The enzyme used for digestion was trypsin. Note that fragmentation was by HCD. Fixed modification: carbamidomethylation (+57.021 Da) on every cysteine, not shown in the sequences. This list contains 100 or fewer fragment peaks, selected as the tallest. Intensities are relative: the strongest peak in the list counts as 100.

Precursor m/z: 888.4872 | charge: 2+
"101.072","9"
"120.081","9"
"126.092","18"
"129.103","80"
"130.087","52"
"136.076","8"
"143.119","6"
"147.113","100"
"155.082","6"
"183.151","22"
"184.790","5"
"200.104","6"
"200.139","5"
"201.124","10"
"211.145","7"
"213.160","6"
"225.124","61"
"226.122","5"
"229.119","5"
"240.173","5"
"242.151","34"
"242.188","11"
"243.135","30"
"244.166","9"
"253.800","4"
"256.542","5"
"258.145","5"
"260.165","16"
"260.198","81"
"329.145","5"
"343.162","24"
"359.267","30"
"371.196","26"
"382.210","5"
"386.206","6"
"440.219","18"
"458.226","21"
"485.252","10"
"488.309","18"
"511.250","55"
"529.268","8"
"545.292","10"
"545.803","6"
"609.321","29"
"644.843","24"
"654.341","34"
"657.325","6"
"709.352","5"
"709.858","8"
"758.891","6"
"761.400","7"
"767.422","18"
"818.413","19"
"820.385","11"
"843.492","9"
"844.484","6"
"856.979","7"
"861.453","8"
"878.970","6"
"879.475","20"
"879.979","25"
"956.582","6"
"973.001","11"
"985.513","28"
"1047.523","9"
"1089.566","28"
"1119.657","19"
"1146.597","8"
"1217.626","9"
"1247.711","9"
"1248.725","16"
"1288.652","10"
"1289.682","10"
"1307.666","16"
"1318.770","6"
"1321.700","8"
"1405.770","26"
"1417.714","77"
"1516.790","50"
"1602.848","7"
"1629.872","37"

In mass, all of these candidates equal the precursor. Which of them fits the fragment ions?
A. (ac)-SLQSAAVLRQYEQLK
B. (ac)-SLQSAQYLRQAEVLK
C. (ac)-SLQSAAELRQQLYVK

B: (ac)-SLQSAQYLRQAEVLK.

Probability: 99%
Ion assignments:
y1: 147.113
y2: 260.198
y3: 359.267
y4: 488.309
y7: 843.492
y8: 956.582
y9: 1119.657
y10: 1247.711
y11: 1318.770
y12: 1405.770
y13++: 767.422
b2: 243.135
b3: 371.196
b4: 458.226
b5: 529.268
b6: 657.325
b7: 820.385
b9: 1089.566
b9++: 545.292
b10: 1217.626
b10++: 609.321
b11: 1288.652
b11++: 644.843
b12: 1417.714
b12++: 709.352
b13: 1516.790
b13++: 758.891
b14: 1629.872
y1-H2O: 129.103
y1-NH3: 130.087
y2-H2O: 242.188
b2-H2O: 225.124
b4-H2O: 440.219
b5-H2O: 511.250
precursor-H2O++: 879.475
precursor-NH3++: 879.979
internal-AQ: 200.104
internal-EV-CO: 201.124
internal-VL: 213.160
internal-EV: 229.119
internal-LQ: 242.151
internal-QAE: 329.145
internal-RQAE: 485.252
imm(Q): 101.072
imm(Y): 136.076
b12++ M+1: 709.858